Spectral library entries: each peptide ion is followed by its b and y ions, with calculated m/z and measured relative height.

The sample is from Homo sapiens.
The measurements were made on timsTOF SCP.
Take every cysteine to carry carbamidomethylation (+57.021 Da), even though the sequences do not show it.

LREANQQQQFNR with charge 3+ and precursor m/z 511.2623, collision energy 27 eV
270.192 76 b2
289.162 54 y2
292.661 67 b5^2
356.690 87 b6^2
399.235 47 b3
420.720 85 b7^2
436.230 94 y3
470.272 47 b4
484.749 96 b8^2
548.778 61 b9^2
564.289 100 y4
567.276 12 y9^2
584.315 67 b5
622.313 16 b10^2
692.347 97 y5
712.374 48 b6
820.406 57 y6
840.432 30 b7
948.465 30 y7
968.491 48 b8

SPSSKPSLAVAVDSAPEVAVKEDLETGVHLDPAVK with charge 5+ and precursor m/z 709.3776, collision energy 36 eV
390.224 94 y7^2
392.714 97 b8^2
414.271 85 y4
428.232 75 b9^2
468.269 17 y9^2
477.766 61 b10^2
487.251 83 b5
513.285 92 b11^2
584.304 56 b6
642.382 60 y6
671.336 71 b7
697.370 7 y13^2
761.891 7 y14^2
779.441 58 y7
784.420 93 b8
855.457 86 b9
897.468 52 b19^2
954.525 100 b10
960.525 80 y18^2
1025.563 63 b11
1073.573 57 y20^2

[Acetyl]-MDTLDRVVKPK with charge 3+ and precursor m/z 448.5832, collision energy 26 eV
244.166 21 y2
289.085 16 b2
363.753 24 y6^2
372.261 21 y3
421.266 48 y7^2
477.808 45 y8^2
528.332 41 y9^2
550.792 36 b9^2
570.397 16 y5
585.846 100 y10^2
599.318 22 b10^2
841.525 36 y7